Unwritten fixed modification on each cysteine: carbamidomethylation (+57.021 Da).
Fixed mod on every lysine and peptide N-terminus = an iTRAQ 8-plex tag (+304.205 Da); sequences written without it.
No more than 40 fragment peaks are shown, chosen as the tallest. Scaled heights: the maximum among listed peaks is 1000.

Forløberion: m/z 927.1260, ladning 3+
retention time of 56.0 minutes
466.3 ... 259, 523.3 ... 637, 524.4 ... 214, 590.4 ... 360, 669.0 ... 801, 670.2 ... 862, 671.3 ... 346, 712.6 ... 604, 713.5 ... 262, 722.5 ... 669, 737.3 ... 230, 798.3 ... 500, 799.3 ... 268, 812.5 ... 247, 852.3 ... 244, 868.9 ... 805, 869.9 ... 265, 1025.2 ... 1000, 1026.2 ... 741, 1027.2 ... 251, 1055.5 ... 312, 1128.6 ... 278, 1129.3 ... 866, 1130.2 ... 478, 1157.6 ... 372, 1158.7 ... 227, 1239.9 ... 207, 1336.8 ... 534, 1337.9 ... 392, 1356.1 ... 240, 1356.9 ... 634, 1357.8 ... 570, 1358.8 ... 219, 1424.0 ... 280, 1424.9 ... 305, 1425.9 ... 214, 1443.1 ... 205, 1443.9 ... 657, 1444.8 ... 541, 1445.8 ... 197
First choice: DAVFDGSSCISPTIVQQFGYQR [confident, 99%]
Modifications: only the fixed ones; Calculated mass: 2778.3590 Da; Matched intensity: 72%; Cleavages seen: 9 of 21; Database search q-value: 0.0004; Order taken from the database: D1-V3, G6-I10, P12-Q16, Y20-R22
Peak annotations: 466.3 is y3, 523.3 is y4, 524.4 is y4 M+1, 590.4 is b3, 669.0 is y11(2+), 670.2 is y5, 671.3 is y5 M+1, 712.6 is y12(2+), 722.5 is b11(2+), 737.3 is b4, 798.3 is y6, 799.3 is y6 M+1, 812.5 is b13-18(2+), 852.3 is b5, 868.9 is b14-18(2+), 1055.5 is b17(2+), 1129.3 is b18(2+), 1157.6 is b19(2+), 1336.8 is y11, 1337.9 is y11 M+1, 1356.9 is b10, 1357.8 is b10 M+1, 1424.0 is y12, 1424.9 is y12 M+1, 1443.9 is b11, 1444.8 is b11 M+1

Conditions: Organism of origin: Rattus rattus. The sample: material: INS-1E insulinoma cells; strain: INS-1E. The protein sample was treated with trypsin for digestion. Tandem mass spectra were obtained on LTQ Orbitrap Velos by means of CID fragmentation. Fragment tolerance: 0.5 m/z.